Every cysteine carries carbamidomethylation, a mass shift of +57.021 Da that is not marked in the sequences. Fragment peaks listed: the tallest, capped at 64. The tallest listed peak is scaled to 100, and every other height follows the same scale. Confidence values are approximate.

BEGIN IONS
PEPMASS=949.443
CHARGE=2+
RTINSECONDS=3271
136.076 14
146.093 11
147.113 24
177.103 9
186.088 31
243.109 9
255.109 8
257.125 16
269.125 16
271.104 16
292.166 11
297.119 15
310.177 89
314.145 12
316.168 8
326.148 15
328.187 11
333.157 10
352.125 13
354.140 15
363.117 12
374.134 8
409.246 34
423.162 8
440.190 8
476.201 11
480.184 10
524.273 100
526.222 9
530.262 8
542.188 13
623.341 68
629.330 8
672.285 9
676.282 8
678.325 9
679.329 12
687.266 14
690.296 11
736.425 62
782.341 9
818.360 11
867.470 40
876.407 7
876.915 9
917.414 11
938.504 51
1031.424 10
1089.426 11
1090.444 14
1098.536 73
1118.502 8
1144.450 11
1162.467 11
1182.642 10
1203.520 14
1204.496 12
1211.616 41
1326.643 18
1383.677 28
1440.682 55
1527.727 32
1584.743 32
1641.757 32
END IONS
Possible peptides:
  AGQGGSGGDLCAMLVDVYK [99%]
Modifications: only the fixed ones | Matched intensity: 77% | Cleavages seen: 16 of 18 | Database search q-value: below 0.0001 | Protein: DUF410 domain-containing protein (FUG_LOCUS122042, A0A2H3HJF5) | Protein's organism: Gibberella zeae
Fragment annotation: 136.076 [immonium Y]; 147.113 [y1]; 186.088 [int GQ]; 243.109 [int GQG]; 257.125 [b3]; 292.166 [y2-H2O]; 297.119 [b4-NH3]; 310.177 [y2]; 314.145 [b4]; 316.168 [int AML]; 328.187 [int LVD]; 354.140 [b5-NH3]; 363.117 [int CAM]; 409.246 [y3]; 440.190 [b6-H2O]; 476.201 [int LCAM]; 524.273 [y4]; 623.341 [y5]; 687.266 [b9]; 736.425 [y6]; 782.341 [b10-H2O]; 867.470 [y7]; 876.407 [y17-H2O(2+)]; 876.915 [y17-H2O(2+) M+1]; 938.504 [y8]; 1031.424 [b12]; 1098.536 [y9]; 1144.450 [b13-H2O]; 1162.467 [b13]; 1211.616 [y10]; 1326.643 [y11]; 1383.677 [y12]; 1440.682 [y13]; 1527.727 [y14]; 1584.743 [y15]; 1641.757 [y16]

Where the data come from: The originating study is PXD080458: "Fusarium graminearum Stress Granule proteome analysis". The sample derives from Fusarium graminearum. The sample: extract: stress granule-enriched fraction. Proteins were digested with trypsin. The instrument in this experiment was Q Exactive.